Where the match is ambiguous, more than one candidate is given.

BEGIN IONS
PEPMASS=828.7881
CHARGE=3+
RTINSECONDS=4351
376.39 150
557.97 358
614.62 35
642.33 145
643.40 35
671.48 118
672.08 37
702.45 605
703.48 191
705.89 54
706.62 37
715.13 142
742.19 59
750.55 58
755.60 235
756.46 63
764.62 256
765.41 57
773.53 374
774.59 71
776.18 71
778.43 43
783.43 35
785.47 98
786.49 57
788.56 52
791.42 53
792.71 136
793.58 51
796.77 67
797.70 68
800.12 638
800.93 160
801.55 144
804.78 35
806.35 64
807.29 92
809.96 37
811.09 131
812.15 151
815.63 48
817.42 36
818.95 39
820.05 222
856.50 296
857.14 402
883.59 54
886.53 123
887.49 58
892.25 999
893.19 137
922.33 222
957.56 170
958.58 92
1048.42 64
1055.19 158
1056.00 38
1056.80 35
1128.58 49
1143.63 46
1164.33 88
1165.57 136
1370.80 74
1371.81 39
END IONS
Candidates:
- [TMT6plex]-C[Carbamidomethyl]HDK[TMT6plex]DINSVAIAPNDK[TMT6plex], 0.99
Modifications: a TMT 6/10/11-plex tag on the N-terminus, carbamidomethylation on C1, a TMT 6/10/11-plex tag on K4 and a TMT 6/10/11-plex tag on K16; Elemental formula: C98[13C]12H181N26[15N]3O33S; Intensity explained: 64%; Backbone bonds with an ion: 10 of 15; Neutral mass: 2483.342 Da
Peak identities: 376.39: y1+, 702.45: y4+, 773.53: y5+, 886.53: y6+, 957.56: y7+, 1143.63: y9+, 1370.80: y11+, 922.33: y13++, 1048.42: y15++, 642.33: b3+, 557.97: b5++, 671.48: b7++, 715.13: b8++, 764.62: b9++, 800.12: b10++, 856.50: b11++, 892.25: b12++, 1055.19: b15++, 705.89: b8-H2O++, 755.60: b9-H2O++, 643.40: b3+ 13C, 703.48: y4+ 13C, 774.59: y5+ 13C, 887.49: y6+ 13C, 958.58: y7+ 13C, 1371.81: y11+ 13C

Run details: Sample species: Homo sapiens. Enzyme: trypsin. These are CID spectra acquired on Orbitrap Fusion Lumos. Expect fragment mass errors of up to 0.5 m/z.